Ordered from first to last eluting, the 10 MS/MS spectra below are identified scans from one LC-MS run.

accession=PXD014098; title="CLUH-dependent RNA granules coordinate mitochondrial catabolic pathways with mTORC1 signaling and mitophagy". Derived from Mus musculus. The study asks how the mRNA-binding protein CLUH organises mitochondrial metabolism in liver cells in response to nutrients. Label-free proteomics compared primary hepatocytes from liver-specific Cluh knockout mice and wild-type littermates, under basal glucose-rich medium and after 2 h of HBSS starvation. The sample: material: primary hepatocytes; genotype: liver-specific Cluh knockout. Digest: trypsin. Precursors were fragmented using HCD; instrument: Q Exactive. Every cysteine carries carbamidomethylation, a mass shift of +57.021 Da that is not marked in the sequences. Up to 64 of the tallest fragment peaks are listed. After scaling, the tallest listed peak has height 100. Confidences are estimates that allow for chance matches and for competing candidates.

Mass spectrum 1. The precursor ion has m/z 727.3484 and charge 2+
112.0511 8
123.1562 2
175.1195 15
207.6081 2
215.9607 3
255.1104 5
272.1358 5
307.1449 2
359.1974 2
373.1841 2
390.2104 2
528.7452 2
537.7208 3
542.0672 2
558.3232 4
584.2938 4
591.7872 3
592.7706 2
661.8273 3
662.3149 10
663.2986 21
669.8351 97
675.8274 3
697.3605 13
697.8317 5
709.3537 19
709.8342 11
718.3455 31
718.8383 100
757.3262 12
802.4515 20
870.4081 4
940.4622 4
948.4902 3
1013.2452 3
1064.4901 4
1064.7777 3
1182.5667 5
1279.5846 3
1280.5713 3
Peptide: DRNQNELGHSQR
Chance of being right: 99%
Cleavages seen: 7 of 11 | Species: Mus musculus
Annotated peaks:
175.1195	y1
390.2104	y3
584.2938	y5
940.4622	y8
1182.5667	y10
591.7872	y10++
669.8351	y11++
272.1358	b2
757.3262	b6
870.4081	b7
1064.4901	b9
1279.5846	b11
373.1841	y3-NH3
255.1104	b2-NH3
718.3455	prec-H2O++
718.8383	prec-NH3++

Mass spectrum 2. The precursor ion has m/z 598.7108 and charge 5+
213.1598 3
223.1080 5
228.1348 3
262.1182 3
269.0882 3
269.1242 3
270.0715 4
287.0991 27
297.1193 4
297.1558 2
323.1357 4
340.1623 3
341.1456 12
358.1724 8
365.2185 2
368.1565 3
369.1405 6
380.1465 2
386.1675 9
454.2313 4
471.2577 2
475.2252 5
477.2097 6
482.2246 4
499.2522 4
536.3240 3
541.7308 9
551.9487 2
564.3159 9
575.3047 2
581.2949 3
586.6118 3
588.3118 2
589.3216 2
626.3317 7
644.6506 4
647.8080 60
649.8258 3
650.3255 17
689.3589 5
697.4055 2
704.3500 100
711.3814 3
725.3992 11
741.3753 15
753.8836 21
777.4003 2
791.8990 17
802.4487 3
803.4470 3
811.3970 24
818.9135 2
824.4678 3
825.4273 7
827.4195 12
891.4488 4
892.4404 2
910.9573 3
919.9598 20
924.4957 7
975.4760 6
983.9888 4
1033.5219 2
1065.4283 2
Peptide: AGAPPGLFNVVQGGAATGQFLCHHREVAK
Chance of being right: 90%
Cleavages seen: 12 of 28 | Species: Mus musculus
Annotated peaks:
575.3047	y9++
741.3753	y12++
791.8990	y13++
827.4195	y14++
551.9487	y14+++
891.4488	y16++
919.9598	y17++
983.9888	y18++
1033.5219	y19++
297.1558	b4
564.3159	b7
711.3814	b8
825.4273	b9
924.4957	b10
704.3500	y11-NH3++
818.9135	y14-NH3++
910.9573	y17-H2O++
975.4760	y18-NH3++
536.3240	a7
228.1348	internal VQ
262.1182	internal FN
358.1724	internal ATGQ
365.2185	internal PPGL
626.3317	internal PPGLFN

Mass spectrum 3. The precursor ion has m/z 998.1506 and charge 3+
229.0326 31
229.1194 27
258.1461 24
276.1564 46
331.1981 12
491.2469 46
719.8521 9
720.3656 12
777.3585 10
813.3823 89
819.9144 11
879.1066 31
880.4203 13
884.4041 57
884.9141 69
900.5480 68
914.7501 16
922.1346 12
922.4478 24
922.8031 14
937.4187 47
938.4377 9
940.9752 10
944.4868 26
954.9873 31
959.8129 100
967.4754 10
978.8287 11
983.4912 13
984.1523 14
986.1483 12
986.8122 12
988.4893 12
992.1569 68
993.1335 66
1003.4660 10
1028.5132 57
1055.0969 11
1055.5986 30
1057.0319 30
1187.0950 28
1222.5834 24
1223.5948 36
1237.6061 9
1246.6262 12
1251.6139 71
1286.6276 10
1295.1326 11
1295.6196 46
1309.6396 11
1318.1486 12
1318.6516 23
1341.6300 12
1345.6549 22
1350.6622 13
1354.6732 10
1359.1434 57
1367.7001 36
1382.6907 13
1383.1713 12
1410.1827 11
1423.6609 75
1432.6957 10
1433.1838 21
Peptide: DLEGSYYLRQERDGLLFGPYESQEK
Chance of being right: 99%
Cleavages seen: 13 of 24 | Species: Mus musculus
Annotated peaks:
276.1564	y2
491.2469	y4
880.4203	y7
937.4187	y8
1367.7001	y12
819.9144	y14++
1318.1486	y22++
879.1066	y22+++
1382.6907	y23++
959.8129	y24+++
229.1194	b2
813.3823	b13++
954.9873	b16++
1028.5132	b17++
1057.0319	b18++
1187.0950	b20++
1251.6139	b21++
1295.1326	b22++
1359.1434	b23++
1423.6609	b24++
258.1461	y2-H2O
1350.6622	y12-NH3
1237.6061	y20-NH3++
1309.6396	y22-NH3++
1286.6276	b22-NH3++
992.1569	prec-H2O+++
1318.6516	y22++ isotope

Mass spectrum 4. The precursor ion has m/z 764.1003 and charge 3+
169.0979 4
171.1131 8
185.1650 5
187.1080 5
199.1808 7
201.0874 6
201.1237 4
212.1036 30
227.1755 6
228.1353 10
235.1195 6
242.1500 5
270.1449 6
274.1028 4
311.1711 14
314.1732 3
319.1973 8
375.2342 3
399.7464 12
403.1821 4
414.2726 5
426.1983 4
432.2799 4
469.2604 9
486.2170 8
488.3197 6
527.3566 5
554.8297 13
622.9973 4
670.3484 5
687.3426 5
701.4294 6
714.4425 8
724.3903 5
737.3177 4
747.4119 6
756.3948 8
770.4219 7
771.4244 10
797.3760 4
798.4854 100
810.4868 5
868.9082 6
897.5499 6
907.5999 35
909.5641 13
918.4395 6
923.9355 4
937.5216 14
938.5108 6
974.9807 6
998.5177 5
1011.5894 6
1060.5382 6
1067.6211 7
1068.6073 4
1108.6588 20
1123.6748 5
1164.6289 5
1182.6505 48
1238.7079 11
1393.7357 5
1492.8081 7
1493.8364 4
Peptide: EALLGRVAVSADPNVPNVIVTR
Chance of being right: 99%
Cleavages seen: 12 of 21 | Species: Mus musculus
Annotated peaks:
375.2342	y3
488.3197	y4
701.4294	y6
798.4854	y7
399.7464	y7++
897.5499	y8
1011.5894	y9
1108.6588	y10
554.8297	y10++
201.0874	b2
314.1732	b3
810.4868	b8
909.5641	b9
1067.6211	b11
1182.6505	b12
1393.7357	b14
1492.8081	b15
1164.6289	b12-H2O
169.0979	internal VS-H2O
171.1131	internal LG
187.1080	internal VS
199.1808	internal LL-CO
201.1237	internal VT
212.1036	internal PN
227.1755	internal LL
274.1028	internal SAD
311.1711	internal PNV
426.1983	internal DPNV

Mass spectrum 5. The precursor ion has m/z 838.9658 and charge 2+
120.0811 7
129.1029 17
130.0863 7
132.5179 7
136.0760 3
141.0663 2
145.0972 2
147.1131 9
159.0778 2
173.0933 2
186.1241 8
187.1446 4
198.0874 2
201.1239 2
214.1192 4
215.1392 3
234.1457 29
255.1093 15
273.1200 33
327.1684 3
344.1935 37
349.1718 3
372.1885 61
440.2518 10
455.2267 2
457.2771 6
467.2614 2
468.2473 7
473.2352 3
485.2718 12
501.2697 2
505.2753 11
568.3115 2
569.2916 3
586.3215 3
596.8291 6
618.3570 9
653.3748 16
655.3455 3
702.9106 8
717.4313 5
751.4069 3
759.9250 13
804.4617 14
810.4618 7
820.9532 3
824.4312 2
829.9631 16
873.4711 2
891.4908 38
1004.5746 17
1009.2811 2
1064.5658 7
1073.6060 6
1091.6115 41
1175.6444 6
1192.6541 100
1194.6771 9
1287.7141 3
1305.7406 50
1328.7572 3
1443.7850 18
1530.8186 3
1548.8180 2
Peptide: GTNVITSLSSVLRDSK
Chance of being right: 99%
Cleavages seen: 15 of 15 | Species: Mus musculus
Annotated peaks:
147.1131	y1
234.1457	y2
349.1718	y3
505.2753	y4
618.3570	y5
717.4313	y6
804.4617	y7
891.4908	y8
1004.5746	y9
1091.6115	y10
1192.6541	y11
596.8291	y11++
1305.7406	y12
653.3748	y12++
702.9106	y13++
759.9250	y14++
810.4618	y15++
159.0778	b2
273.1200	b3
372.1885	b4
485.2718	b5
586.3215	b6
873.4711	b9
1328.7572	b13
1443.7850	b14
1530.8186	b15
129.1029	y1-H2O
130.0863	y1-NH3
1073.6060	y10-H2O
1175.6444	y11-NH3
141.0663	b2-H2O
255.1093	b3-H2O
467.2614	b5-H2O
468.2473	b5-NH3
568.3115	b6-H2O
569.2916	b6-NH3
655.3455	b7-H2O
344.1935	a4
457.2771	a5
829.9631	prec-H2O++
186.1241	internal NV-CO
187.1446	internal IT-CO
201.1239	internal SL
214.1192	internal NV
215.1392	internal IT

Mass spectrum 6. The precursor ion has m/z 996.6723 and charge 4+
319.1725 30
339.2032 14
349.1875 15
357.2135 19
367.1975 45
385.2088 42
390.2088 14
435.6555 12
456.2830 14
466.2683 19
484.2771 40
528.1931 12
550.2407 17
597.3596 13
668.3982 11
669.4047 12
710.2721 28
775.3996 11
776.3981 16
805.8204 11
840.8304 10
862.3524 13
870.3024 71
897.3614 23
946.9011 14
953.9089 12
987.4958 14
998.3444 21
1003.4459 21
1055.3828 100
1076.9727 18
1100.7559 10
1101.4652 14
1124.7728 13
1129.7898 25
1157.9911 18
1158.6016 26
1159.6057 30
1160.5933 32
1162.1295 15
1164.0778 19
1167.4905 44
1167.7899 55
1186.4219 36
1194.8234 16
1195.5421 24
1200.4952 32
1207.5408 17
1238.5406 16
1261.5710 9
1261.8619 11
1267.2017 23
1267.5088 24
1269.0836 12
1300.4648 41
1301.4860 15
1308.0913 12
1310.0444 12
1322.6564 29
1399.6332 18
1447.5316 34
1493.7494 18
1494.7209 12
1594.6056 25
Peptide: SPSIVLADADMEHAVDQCHEALFFNMGQCCCAGSR
Chance of being right: 90%
Cleavages seen: 15 of 34 | Species: Mus musculus
Annotated peaks:
319.1725	y3
390.2088	y4
550.2407	y5
710.2721	y6
870.3024	y7
435.6555	y7++
1055.3828	y9
528.1931	y9++
1186.4219	y10
1300.4648	y11
1447.5316	y12
1594.6056	y13
1200.4952	y31+++
1267.2017	y33+++
385.2088	b4
484.2771	b5
597.3596	b6
668.3982	b7
1195.5421	b22++
1269.0836	b23++
1399.6332	b25++
367.1975	b4-H2O
466.2683	b5-H2O
357.2135	a4
456.2830	a5

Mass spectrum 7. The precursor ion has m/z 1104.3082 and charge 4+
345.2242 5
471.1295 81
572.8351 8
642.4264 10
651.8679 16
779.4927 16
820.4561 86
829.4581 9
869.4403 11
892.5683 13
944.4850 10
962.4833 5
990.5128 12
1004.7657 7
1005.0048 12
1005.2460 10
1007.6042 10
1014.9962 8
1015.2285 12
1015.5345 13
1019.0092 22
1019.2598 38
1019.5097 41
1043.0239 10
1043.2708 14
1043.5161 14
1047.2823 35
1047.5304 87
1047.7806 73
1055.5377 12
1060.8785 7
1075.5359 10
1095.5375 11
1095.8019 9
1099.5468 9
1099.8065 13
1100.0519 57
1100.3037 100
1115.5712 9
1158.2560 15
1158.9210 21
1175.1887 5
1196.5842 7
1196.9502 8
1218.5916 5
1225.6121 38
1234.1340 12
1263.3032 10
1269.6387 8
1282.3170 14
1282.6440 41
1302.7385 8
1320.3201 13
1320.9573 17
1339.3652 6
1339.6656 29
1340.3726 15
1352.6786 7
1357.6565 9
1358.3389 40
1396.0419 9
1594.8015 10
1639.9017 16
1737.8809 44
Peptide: DILGGNGISDEYHVIRHAMNLEAVNTYEGTHDIHALILGR
Chance of being right: 99%
Cleavages seen: 20 of 39 | Species: Mus musculus
Annotated peaks:
345.2242	y3
642.4264	y6
779.4927	y7
892.5683	y8
1007.6042	y9
572.8351	y10++
1302.7385	y12
651.8679	y12++
990.5128	y18++
1234.1340	y22++
1269.6387	y23++
944.4850	y25+++
1060.8785	y28+++
1158.2560	y30+++
1196.5842	y31+++
1225.6121	y32+++
1263.3032	y33+++
1282.3170	y34+++
1320.3201	y35+++
1358.3389	y37+++
1019.0092	y37++++
1396.0419	y38+++
1047.2823	y38++++
1099.8065	prec-H2O++++
1100.0519	prec-NH3++++
1019.2598	y37++++ isotope
1019.5097	y37++++ 2nd isotope
1047.5304	y38++++ isotope
1047.7806	y38++++ 2nd isotope
1100.3037	prec-NH3++++ isotope
1282.6440	y34+++ isotope

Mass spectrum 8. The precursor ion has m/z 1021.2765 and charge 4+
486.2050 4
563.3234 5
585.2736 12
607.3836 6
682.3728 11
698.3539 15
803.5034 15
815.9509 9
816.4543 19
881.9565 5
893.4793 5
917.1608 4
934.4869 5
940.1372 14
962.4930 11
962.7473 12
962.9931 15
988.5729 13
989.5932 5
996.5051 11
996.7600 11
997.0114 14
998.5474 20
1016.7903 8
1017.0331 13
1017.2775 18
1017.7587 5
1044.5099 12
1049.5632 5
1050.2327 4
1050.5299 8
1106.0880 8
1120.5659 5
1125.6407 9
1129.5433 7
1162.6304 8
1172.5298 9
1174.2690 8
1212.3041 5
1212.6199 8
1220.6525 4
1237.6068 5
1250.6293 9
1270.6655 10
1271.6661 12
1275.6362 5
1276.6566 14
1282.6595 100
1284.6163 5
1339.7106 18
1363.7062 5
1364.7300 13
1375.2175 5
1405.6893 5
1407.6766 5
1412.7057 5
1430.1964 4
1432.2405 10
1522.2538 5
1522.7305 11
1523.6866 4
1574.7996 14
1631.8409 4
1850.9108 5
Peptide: VHPDLCVIWVDAHTDINTPLTTSSGNLHGQPVSFLLK
Chance of being right: 90%
Cleavages seen: 16 of 36 | Species: Mus musculus
Annotated peaks:
607.3836	y5
803.5034	y7
988.5729	y9
1125.6407	y10
563.3234	y10++
893.4793	y17++
998.5474	y19++
1106.0880	y21++
1162.6304	y22++
1270.6655	y24++
1432.2405	y27++
1574.7996	y29++
1174.2690	y32+++
1282.6595	y35+++
996.5051	y36++++
934.4869	b8
1120.5659	b9
1405.6893	b12
1284.6163	b23-H2O++
1016.7903	prec-H2O++++
1017.0331	prec-NH3++++
486.2050	internal PDLC
585.2736	internal PDLCV
698.3539	internal PDLCVI
996.7600	y36++++ isotope
997.0114	y36++++ 2nd isotope
1017.2775	prec-NH3++++ isotope

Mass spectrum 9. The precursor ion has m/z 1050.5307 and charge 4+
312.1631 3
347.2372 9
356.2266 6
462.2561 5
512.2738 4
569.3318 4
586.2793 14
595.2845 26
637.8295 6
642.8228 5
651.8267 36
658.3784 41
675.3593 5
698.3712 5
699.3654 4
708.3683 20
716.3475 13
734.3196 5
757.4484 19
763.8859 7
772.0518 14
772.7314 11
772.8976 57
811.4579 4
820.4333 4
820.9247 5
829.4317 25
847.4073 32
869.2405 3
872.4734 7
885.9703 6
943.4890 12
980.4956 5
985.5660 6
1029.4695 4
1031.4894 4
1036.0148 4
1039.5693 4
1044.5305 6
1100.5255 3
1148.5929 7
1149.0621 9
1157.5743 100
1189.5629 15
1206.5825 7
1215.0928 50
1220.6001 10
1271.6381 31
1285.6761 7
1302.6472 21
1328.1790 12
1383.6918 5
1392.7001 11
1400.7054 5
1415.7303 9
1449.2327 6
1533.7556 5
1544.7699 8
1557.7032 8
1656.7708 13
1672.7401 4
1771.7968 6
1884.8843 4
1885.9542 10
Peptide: IGRGYQGDPSSALLELLDPEQNANFLDHYLDVPVDLSK
Chance of being right: 99%
Cleavages seen: 19 of 37 | Species: Mus musculus
Annotated peaks:
462.2561	y4
658.3784	y6
757.4484	y7
872.4734	y8
985.5660	y9
1285.6761	y11
1400.7054	y12
980.4956	y17++
1044.5305	y18++
1157.5743	y20++
772.0518	y20+++
1215.0928	y21++
1271.6381	y22++
1328.1790	y23++
1392.7001	y24++
1449.2327	y25++
675.3593	b6
847.4073	b8
1031.4894	b10
1189.5629	b12
595.2845	b12++
1302.6472	b13
651.8267	b13++
1415.7303	b14
708.3683	b14++
1544.7699	b15
772.8976	b15++
829.4317	b16++
885.9703	b17++
1885.9542	b18
943.4890	b18++
1383.6918	y12-NH3
1036.0148	y18-NH3++
1149.0621	y20-NH3++
1206.5825	y21-NH3++
586.2793	b12-H2O++
642.8228	b13-H2O++
699.3654	b14-H2O++
763.8859	b15-H2O++
820.4333	b16-H2O++
820.9247	b16-NH3++
512.2738	internal PVDLS
569.3318	internal PSSALL

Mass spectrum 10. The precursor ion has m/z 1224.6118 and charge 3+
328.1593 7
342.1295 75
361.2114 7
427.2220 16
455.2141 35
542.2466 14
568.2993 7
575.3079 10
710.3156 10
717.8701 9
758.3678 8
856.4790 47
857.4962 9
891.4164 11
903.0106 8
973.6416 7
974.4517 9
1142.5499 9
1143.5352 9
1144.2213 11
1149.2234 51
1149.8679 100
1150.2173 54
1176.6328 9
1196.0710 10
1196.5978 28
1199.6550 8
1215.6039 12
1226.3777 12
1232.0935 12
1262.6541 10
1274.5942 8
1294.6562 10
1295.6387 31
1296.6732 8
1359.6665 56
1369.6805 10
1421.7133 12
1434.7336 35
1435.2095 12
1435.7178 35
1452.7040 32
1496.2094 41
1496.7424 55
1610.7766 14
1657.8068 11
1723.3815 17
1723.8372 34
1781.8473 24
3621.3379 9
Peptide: IIPEDISWGAQASYVFLSMEGDFMKPAIDVVDK
Chance of being right: 90%
Cleavages seen: 11 of 32 | Species: Mus musculus
Annotated peaks:
361.2114	y3
575.3079	y5
856.4790	y8
1434.7336	y13
717.8701	y13++
1781.8473	y16
1295.6387	y23++
1359.6665	y25++
1452.7040	y26++
1496.2094	y27++
1149.2234	y31+++
568.2993	b5
342.1295	internal PED
455.2141	internal IPED
542.2466	internal PEDIS